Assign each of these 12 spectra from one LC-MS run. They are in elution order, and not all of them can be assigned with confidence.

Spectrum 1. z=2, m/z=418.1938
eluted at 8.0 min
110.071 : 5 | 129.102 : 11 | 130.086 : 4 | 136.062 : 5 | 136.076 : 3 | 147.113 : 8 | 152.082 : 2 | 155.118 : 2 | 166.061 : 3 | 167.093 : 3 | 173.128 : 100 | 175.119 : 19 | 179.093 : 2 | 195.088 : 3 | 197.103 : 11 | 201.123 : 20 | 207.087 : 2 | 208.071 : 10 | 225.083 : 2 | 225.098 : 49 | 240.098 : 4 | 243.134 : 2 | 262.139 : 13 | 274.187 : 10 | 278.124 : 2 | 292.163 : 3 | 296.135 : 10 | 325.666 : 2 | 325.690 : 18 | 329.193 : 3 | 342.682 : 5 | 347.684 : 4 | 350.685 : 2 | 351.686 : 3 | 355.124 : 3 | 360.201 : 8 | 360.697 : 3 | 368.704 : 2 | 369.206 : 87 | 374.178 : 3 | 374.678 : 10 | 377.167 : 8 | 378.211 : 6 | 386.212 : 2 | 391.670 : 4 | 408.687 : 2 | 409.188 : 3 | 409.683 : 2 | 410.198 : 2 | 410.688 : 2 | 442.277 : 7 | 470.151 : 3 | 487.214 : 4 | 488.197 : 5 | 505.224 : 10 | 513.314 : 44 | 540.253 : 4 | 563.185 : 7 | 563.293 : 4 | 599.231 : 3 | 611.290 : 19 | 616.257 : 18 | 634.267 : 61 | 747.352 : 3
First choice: SLEQDDK with an M+1 precursor
Conf.: near certain
Other contenders: none in contention
Modifications: none
Annotation: y1 +K = 147.113 | y2 +D = 262.139 | y3 +D = 377.167 | y4 +Q = 505.224 | y5 +E = 634.267 | y6 +L = 747.352 | y6^2 = 374.178 | b2 +SL = 201.123 | y1-H2O = 129.102 | y1-NH3 = 130.086 | y4-H2O = 487.214 | y4-NH3 = 488.197 | y5-H2O = 616.257 | a2 = 173.128 | parent-H2O^2 = 408.687 | y6^2+i = 374.678 | parent-H2O^2+i = 409.188

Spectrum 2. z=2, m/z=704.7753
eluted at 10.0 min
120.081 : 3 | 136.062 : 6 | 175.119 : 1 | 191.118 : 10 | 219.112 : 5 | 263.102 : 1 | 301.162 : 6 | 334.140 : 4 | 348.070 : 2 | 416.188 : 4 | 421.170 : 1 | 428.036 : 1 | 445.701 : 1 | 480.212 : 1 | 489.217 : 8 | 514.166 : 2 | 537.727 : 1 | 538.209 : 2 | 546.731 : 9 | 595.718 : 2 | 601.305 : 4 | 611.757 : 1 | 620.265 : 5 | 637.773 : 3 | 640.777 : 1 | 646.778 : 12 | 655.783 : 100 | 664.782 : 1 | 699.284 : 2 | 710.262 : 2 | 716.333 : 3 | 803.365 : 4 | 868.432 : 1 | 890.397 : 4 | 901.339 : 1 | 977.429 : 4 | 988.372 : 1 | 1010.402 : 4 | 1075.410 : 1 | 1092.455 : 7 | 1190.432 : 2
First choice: AFDSSSDGKN(deam)GS(ph)R
Conf.: likely
Other contenders: none in contention
Annotation: y1 +R = 175.119 | y4 +N(deam)GS(ph) = 514.166 | y6 +GK = 699.284 | y8 +SD = 901.339 | y9 +S = 988.372 | y10 +S = 1075.410 | y10^2 = 538.209 | y11 +D = 1190.432 | y11^2 = 595.718 | b2 +AF = 219.112 | b3 +D = 334.140 | b4 +S = 421.170 | b7 +SSD = 710.262 | b10 +GKN(deam) = 1010.402 | y3-H3PO4 = 301.162 | y4-H3PO4 = 416.188 | y6-H3PO4 = 601.305 | y7-H3PO4 = 716.333 | y8-H3PO4 = 803.365 | y9-H3PO4 = 890.397 | y9-H3PO4^2 = 445.701 | y10-H3PO4 = 977.429 | y10-H3PO4^2 = 489.217 | y11-H3PO4 = 1092.455 | y11-H3PO4^2 = 546.731 | y12-H3PO4^2 = 620.265 | a2 = 191.118 | parent-H3PO4^2 = 655.783 | internal FD = 263.102 | Imm-F = 120.081

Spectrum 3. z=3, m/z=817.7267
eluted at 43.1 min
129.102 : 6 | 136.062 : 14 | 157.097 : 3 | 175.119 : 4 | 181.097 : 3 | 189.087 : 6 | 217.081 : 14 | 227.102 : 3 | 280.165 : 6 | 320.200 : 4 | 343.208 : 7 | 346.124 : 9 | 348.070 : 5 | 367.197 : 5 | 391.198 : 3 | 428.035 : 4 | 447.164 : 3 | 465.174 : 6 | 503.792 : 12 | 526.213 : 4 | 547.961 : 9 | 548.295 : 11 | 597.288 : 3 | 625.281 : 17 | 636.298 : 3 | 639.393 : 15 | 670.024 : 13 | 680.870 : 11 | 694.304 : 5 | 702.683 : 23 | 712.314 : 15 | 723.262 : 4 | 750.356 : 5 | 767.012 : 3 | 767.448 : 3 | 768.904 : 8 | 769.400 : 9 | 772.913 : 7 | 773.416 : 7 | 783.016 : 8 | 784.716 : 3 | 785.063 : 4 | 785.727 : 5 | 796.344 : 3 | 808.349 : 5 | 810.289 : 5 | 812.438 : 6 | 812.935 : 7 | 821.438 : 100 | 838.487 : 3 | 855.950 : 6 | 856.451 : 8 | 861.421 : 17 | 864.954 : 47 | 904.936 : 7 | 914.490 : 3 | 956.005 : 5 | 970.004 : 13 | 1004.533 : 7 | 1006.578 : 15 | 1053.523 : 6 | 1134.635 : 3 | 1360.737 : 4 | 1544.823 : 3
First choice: SEEPT(ph)VSPPSPEQPAAQPAKPAR
Conf.: likely
Other contenders: SEEPTVS(ph)PPSPEQPAAQPAKPAR, long shot
The fragments leave the site open.
Annotation, taking the likeliest candidate: y1 +R = 175.119 | y3 +PA = 343.208 | y6 +PAK = 639.393 | y6^2 = 320.200 | y7 +Q = 767.448 | y8 +A = 838.487 | y10 +PA = 1006.578 | y10^2 = 503.792 | y11 +Q = 1134.635 | y13 +PE = 1360.737 | y13^2 = 680.870 | y15 +PS = 1544.823 | y15^2 = 772.913 | y16^2 +P = 821.438 | y17^2 +S = 864.954 | y18^2 +V = 914.490 | y20^2 +PT(ph) = 1053.523 | y20^3 = 702.683 | b2 +SE = 217.081 | b3 +E = 346.124 | b6 +PT(ph)V = 723.262 | b7 +S = 810.289 | y16-H2O^2 = 812.438 | y17-H2O^2 = 855.950 | y19-H3PO4^2 = 956.005 | y20-H3PO4^2 = 1004.533 | b5-H3PO4 = 526.213 | b6-H3PO4 = 625.281 | b7-H3PO4 = 712.314 | a2 = 189.087 | parent-H3PO4^3 = 785.063 | internal EP = 227.102 | internal PT(ph)VS = 465.174 | internal PPSPEQ = 636.298 | y15^2+i = 773.416 | y16-H2O^2+i = 812.935 | y17-H2O^2+i = 856.451

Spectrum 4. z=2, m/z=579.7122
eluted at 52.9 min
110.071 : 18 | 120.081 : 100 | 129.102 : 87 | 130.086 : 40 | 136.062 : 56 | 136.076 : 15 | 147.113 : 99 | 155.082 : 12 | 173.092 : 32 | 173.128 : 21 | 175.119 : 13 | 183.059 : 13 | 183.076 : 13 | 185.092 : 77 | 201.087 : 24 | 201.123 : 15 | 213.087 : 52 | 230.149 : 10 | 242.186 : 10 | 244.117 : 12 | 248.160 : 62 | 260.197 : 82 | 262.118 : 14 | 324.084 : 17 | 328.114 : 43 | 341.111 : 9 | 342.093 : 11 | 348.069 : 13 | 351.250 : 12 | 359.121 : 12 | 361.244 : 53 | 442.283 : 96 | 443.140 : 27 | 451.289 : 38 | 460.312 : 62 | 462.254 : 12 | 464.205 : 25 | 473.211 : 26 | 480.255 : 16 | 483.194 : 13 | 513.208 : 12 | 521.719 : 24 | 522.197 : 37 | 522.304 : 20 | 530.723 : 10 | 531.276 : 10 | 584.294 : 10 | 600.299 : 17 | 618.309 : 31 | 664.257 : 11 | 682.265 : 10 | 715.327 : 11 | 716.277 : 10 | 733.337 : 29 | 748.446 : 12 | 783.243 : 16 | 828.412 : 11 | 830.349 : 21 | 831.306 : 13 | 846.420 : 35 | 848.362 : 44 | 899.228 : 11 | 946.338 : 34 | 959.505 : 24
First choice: DPDDSS(ph)SDIK
Conf.: likely
Other contenders: DPDDS(ph)SSDIK, long shot; DPDDSSS(ph)DIK, long shot
The fragments leave the site open.
Annotation, taking the likeliest candidate: y1 +K = 147.113 | y2 +I = 260.197 | y4 +SD = 462.254 | y7 +DSS(ph) = 831.306 | y8 +D = 946.338 | y9^2 +P = 522.197 | b2 +DP = 213.087 | b3 +D = 328.114 | b4 +D = 443.140 | b8 = 899.228 | y1-H2O = 129.102 | y1-NH3 = 130.086 | y2-H2O = 242.186 | y5-H3PO4 = 531.276 | y6-H3PO4 = 618.309 | y7-H3PO4 = 733.337 | y8-H3PO4 = 848.362 | y9-H3PO4^2 = 473.211 | a2 = 185.092 | parent-H3PO4^2 = 530.723

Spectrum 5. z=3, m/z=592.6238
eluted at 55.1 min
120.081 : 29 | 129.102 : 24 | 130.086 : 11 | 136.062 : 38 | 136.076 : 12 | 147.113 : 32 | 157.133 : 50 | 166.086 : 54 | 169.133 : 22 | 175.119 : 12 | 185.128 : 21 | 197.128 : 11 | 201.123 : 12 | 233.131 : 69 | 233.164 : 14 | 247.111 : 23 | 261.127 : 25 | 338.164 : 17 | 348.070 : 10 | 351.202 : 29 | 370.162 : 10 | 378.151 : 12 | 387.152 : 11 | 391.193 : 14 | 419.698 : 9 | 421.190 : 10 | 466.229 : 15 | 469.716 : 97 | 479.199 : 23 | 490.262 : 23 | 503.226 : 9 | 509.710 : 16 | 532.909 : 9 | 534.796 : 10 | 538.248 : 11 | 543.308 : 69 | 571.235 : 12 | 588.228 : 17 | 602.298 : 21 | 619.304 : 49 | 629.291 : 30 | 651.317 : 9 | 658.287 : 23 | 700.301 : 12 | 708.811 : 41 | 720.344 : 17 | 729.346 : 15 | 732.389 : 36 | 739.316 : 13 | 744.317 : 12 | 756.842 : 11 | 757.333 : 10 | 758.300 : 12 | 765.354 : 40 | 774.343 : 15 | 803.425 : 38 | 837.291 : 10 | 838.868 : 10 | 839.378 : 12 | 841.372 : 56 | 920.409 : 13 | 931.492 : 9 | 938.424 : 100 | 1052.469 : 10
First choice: M(ox)QLNVN(deam)GAQAIEVSER
Conf.: very likely
Other contenders: none in contention
Modifications: oxidation on M1 and deamidation on N6
Annotation: y1 +R = 175.119 | y3 +SE = 391.193 | y4 +V = 490.262 | y5 +E = 619.304 | y6 +I = 732.389 | y7 +A = 803.425 | y8 +Q = 931.492 | b4 = 503.226 | b5 +V = 602.298 | b7 +N(deam)G = 774.343 | b6-NH3 = 700.301

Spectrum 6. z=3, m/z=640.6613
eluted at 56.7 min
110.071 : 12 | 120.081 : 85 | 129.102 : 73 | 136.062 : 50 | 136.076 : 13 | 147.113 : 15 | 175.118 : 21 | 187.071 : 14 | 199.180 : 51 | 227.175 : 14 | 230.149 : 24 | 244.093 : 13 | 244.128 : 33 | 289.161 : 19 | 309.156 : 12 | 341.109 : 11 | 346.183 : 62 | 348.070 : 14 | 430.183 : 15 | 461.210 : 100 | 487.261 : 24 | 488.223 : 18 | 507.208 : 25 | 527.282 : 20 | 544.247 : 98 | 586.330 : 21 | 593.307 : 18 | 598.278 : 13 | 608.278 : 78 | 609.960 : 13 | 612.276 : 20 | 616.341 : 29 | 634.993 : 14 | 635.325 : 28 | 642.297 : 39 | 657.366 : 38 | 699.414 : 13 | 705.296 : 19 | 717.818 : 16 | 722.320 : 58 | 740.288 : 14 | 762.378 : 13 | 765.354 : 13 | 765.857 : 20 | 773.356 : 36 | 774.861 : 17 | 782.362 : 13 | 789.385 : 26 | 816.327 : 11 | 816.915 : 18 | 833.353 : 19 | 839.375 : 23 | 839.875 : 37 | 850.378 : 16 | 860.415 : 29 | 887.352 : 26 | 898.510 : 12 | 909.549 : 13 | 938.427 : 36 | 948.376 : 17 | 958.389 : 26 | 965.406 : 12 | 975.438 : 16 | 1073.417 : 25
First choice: unidentified

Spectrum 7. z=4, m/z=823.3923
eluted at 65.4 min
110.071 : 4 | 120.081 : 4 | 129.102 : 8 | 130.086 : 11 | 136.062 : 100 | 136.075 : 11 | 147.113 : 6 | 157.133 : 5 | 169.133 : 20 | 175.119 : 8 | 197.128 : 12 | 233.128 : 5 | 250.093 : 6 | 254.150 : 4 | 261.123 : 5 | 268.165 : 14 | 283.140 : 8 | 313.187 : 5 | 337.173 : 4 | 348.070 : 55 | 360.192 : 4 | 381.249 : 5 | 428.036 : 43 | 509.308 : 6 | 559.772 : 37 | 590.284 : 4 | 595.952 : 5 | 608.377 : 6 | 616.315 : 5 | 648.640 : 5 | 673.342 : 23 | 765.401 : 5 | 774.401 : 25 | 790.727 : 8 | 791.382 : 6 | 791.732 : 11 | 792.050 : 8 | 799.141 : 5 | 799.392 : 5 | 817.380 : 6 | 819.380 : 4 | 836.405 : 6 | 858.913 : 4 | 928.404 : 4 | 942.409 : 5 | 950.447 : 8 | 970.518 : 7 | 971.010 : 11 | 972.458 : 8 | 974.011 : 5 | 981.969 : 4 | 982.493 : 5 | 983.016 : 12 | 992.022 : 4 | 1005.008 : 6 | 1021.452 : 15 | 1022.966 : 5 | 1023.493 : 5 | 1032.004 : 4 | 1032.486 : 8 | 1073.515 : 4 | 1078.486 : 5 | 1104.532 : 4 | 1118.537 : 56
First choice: PVALQVAS(ph)APHGSSEDSTSASLPANYPYHTR
Conf.: long shot
Other contenders: PVALQVASAPHGS(ph)SEDSTSASLPANYPYHTR, long shot; PVALQVASAPHGSS(ph)EDSTSASLPANYPYHTR, long shot; PVALQVASAPHGSSEDS(ph)TSASLPANYPYHTR, long shot
The fragments leave the site open.
Annotation, taking the likeliest candidate: y1 +R = 175.119 | y5 = 673.342 | y5^2 = 337.173 | y6 +Y = 836.405 | y7 +N = 950.447 | y9 +PA = 1118.537 | y9^2 = 559.772 | y10^2 +L = 616.315 | b2 +PV = 197.128 | b3 +A = 268.165 | b4 +L = 381.249 | b5 +Q = 509.308 | b6 +V = 608.377 | y6-NH3 = 819.380 | b18-H3PO4^2 = 858.913 | b19-H2O^2 = 942.409 | b21-H2O^2 = 1021.452 | b22-NH3^2 = 1078.486 | a2 = 169.133 | internal PAN = 283.140 | internal ALQ = 313.187 | Imm-H = 110.071 | Imm-Y = 136.075

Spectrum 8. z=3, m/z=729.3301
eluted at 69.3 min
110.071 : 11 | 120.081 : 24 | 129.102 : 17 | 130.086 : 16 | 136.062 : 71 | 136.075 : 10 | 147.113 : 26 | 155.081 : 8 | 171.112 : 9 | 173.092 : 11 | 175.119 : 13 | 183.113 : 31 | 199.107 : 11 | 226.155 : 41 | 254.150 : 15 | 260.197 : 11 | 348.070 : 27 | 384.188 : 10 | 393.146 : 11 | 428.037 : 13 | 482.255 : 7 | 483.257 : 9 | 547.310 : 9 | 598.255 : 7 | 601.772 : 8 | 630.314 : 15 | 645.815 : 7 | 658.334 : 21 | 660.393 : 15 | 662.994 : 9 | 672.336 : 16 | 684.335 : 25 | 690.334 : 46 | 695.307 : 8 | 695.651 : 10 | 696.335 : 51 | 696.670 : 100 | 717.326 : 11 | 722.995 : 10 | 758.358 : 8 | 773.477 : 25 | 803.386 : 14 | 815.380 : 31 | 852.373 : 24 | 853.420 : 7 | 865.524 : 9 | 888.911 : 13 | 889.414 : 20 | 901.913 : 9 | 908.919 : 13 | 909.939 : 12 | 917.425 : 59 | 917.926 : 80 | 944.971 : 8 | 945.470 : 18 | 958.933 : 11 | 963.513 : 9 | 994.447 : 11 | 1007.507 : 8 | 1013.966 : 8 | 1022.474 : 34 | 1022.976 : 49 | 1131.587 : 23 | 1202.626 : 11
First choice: AS(ph)IGFNQQDHTTDAMEVIK with an M+1 precursor
Conf.: very likely
Other contenders: none in contention
Modifications: phosphorylation on S2
Annotation: y1 +K = 147.113 | y2 +I = 260.197 | y9 = 1007.507 | y13^2 = 758.358 | y14^2 +N = 815.380 | y15^2 +F = 888.911 | y16^2 +G = 917.425 | y1-H2O = 129.102 | y1-NH3 = 130.086 | y16-NH3^2 = 908.919 | b3-H3PO4 = 254.150 | parent-H3PO4^3 = 696.335 | parent-H2O^3 = 722.995 | Imm-H = 110.071 | Imm-F = 120.081 | parent-H3PO4^3+i = 696.670 | y15^2+i = 889.414 | y16^2+i = 917.926

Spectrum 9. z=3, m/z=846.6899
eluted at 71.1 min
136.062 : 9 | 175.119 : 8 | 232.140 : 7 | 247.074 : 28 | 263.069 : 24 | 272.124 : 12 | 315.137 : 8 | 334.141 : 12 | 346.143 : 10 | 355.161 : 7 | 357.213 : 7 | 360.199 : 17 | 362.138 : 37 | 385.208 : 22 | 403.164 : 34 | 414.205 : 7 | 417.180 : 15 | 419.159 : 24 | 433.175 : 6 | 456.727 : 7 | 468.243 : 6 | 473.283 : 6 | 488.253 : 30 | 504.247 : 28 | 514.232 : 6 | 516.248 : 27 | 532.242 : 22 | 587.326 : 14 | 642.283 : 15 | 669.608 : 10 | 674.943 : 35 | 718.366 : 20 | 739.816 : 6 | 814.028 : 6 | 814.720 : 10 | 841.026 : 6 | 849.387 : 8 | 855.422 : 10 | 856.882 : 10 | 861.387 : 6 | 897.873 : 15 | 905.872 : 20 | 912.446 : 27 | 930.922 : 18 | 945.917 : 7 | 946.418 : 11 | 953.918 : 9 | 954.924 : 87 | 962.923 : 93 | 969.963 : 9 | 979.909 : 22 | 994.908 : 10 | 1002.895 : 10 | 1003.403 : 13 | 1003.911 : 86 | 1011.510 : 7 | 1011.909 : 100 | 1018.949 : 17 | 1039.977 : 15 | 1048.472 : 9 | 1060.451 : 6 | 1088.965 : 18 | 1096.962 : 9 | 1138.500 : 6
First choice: M(ox)DVGLPDGQMGNS(ph)EVGHMNLGAGR
Conf.: very likely
Other contenders: none in contention
Modifications: oxidation on M1 and phosphorylation on S13
Annotation: y1 +R = 175.119 | y2 +G = 232.140 | y4 +GA = 360.199 | y5 +L = 473.283 | y6 +N = 587.326 | y7 +M = 718.366 | y8 +H = 855.422 | y9 +G = 912.446 | y9^2 = 456.727 | y10 +V = 1011.510 | y14^2 = 739.816 | y17^2 +GQM = 897.873 | y19^2 +PD = 1003.911 | y21^2 +GL = 1088.965 | y22^2 +V = 1138.500 | b2 +M(ox)D = 263.069 | b3 +V = 362.138 | b4 +G = 419.159 | b5 +L = 532.242 | b10 = 1060.451 | y19-H3PO4^2 = 954.924 | y19-H2O^2 = 994.908 | y21-H3PO4^2 = 1039.977 | b4-CH4SO = 355.161 | b5-CH4SO = 468.243 | b5-H2O = 514.232 | a3 = 334.141 | a5 = 504.247 | parent-H3PO4^3 = 814.028 | internal DVG = 272.124 | internal DVGL = 385.208

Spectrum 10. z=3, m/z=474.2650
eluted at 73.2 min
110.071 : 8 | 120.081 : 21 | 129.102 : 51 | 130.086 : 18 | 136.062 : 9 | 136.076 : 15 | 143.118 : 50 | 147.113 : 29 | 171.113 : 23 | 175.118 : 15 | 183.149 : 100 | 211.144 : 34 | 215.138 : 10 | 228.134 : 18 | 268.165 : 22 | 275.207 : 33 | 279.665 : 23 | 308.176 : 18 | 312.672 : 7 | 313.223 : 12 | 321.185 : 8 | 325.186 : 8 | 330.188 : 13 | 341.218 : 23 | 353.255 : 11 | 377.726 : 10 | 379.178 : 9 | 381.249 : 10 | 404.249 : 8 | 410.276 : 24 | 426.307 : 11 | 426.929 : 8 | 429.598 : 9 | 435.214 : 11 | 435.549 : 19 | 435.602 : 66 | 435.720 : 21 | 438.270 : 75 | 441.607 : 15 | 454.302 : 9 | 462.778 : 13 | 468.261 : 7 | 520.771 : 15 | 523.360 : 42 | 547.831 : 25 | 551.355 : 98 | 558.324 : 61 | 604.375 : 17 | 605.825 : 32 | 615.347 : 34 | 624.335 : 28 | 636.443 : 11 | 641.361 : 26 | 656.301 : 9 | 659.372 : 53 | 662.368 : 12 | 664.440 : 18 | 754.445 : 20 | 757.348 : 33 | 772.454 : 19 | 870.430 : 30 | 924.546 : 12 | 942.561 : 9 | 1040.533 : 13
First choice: PLGIGILTT(ph)AEKK
Conf.: near certain
Other contenders: none in contention
Modifications: phosphorylation on T9
Annotation: y1 +K = 147.113 | y2 +K = 275.207 | y3 +E = 404.249 | y5 +T(ph)A = 656.301 | y6 +T = 757.348 | y6^2 = 379.178 | y7 +L = 870.430 | y7^2 = 435.720 | y9 +GI = 1040.533 | y9^2 = 520.771 | y11^2 +GI = 605.825 | y12^2 +L = 662.368 | b2 +PL = 211.144 | b3 +G = 268.165 | b4 +I = 381.249 | b5 +G = 438.270 | b6 +I = 551.355 | b7 +L = 664.440 | y1-H2O = 129.102 | y1-NH3 = 130.086 | y5-H3PO4 = 558.324 | y5-H3PO4^2 = 279.665 | y6-H3PO4 = 659.372 | y6-H3PO4^2 = 330.188 | y7-H3PO4 = 772.454 | y9-H3PO4 = 942.561 | a2 = 183.149 | a4 = 353.255 | a5 = 410.276 | a6 = 523.360 | a7 = 636.443 | parent-H3PO4^3 = 441.607 | parent-H2O^3 = 468.261 | internal LG-CO = 143.118 | internal LG = 171.113 | internal LT = 215.138 | internal GIG = 228.134 | internal LGIG = 341.218

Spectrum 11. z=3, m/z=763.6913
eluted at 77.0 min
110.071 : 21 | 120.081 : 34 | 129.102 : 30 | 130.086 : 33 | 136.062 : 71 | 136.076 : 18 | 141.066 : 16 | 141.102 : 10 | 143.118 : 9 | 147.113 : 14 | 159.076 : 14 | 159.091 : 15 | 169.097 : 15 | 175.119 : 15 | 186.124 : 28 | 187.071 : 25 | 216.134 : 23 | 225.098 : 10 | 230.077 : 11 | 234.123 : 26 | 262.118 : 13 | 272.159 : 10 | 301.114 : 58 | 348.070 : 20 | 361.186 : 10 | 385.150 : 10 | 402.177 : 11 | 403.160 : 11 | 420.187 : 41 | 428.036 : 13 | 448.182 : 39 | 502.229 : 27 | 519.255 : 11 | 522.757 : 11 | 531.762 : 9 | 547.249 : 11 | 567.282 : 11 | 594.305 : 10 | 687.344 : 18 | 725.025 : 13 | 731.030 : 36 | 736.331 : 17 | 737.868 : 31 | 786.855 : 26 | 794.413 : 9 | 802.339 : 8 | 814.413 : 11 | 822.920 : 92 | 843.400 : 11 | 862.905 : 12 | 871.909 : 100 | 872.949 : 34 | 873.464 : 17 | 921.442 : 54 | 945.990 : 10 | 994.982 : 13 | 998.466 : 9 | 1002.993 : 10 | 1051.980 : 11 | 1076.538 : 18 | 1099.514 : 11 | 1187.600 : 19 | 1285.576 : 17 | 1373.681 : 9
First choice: ADNFVGLTWGETSNNIQKS(ph)K
Conf.: likely
Other contenders: ADNFVGLTWGETS(ph)NNIQKSK, long shot
The fragments leave the site open.
Annotation, taking the likeliest candidate: y1 +K = 147.113 | y8 = 998.466 | y9 +T = 1099.514 | y11 +GE = 1285.576 | y12^2 +W = 736.331 | y13^2 +T = 786.855 | y14^2 +L = 843.400 | y15^2 +G = 871.909 | y16^2 +V = 921.442 | y17^2 +F = 994.982 | b2 +AD = 187.071 | b3 +N = 301.114 | b4 +F = 448.182 | b5 +V = 547.249 | y1-H2O = 129.102 | y1-NH3 = 130.086 | y2-H3PO4 = 216.134 | y11-H3PO4 = 1187.600 | y11-H3PO4^2 = 594.305 | y12-H3PO4 = 1373.681 | y12-H3PO4^2 = 687.344 | y13-H3PO4^2 = 737.868 | y14-H3PO4^2 = 794.413 | y15-H3PO4^2 = 822.920 | y15-H2O^2 = 862.905 | y17-H3PO4^2 = 945.990 | a2 = 159.076 | a4 = 420.187 | a5 = 519.255 | parent-H3PO4^3 = 731.030 | internal DN = 230.077 | internal NF-CO = 234.123 | internal NF = 262.118 | internal GLT = 272.159 | internal NFV = 361.186 | Imm-F = 120.081 | Imm-W = 159.091

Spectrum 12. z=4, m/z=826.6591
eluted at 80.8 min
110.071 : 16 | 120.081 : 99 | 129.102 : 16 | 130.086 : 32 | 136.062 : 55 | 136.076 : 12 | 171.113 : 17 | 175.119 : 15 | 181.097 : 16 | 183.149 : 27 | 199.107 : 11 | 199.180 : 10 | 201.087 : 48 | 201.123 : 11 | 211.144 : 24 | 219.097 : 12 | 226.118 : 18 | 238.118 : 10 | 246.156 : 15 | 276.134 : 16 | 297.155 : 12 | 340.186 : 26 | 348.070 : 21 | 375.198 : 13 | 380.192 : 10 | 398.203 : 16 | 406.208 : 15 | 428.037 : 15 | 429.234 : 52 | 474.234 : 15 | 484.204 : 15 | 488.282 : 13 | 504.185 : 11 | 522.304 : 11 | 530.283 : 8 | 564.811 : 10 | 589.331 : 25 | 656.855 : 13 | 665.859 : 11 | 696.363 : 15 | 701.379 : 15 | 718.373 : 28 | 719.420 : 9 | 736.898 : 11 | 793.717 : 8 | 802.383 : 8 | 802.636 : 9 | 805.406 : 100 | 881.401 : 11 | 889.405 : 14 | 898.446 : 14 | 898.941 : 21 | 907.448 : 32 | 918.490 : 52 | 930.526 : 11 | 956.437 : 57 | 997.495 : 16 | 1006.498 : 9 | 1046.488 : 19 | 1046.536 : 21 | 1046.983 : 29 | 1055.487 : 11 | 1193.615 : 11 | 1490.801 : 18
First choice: ATLHVISAHPS(ph)PM(ox)LSSADPTFQLSETIEAR with an M+1 precursor
Conf.: long shot
Other contenders: ATLHVISAHPSPM(ox)LSS(ph)ADPTFQLSETIEAR with an M+1 precursor, long shot; ATLHVISAHPSPM(ox)LS(ph)SADPTFQLSETIEAR with an M+1 precursor, long shot; ATLHVIS(ph)AHPSPM(ox)LSSADPTFQLSETIEAR with an M+1 precursor, long shot
The fragments leave the site open.
Annotation, taking the likeliest candidate: y1 +R = 175.119 | y2 +A = 246.156 | y3 +E = 375.198 | y4 +I = 488.282 | y5 +T = 589.331 | y6 +E = 718.373 | y7 +S = 805.406 | y8 +L = 918.490 | y10 +FQ = 1193.615 | y12^2 +PT = 696.363 | b5 = 522.304 | b18^2 = 956.437 | b20^2 +PT = 1055.487 | b18-H3PO4^2 = 907.448 | b20-H2O^2 = 1046.488 | internal PT-CO = 171.113 | internal PT-H2O = 181.097 | internal PT = 199.107 | internal EA = 201.087 | internal IS = 201.123 | internal FQ = 276.134 | internal PTFQ = 474.234 | Imm-H = 110.071 | Imm-F = 120.081 | b20-H2O^2+i = 1046.983

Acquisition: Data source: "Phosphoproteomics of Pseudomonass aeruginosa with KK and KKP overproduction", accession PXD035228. The biological material was derived from Pseudomonas aeruginosa PAO1. Proteolysis was carried out with trypsin. These are HCD spectra acquired on Q Exactive HF.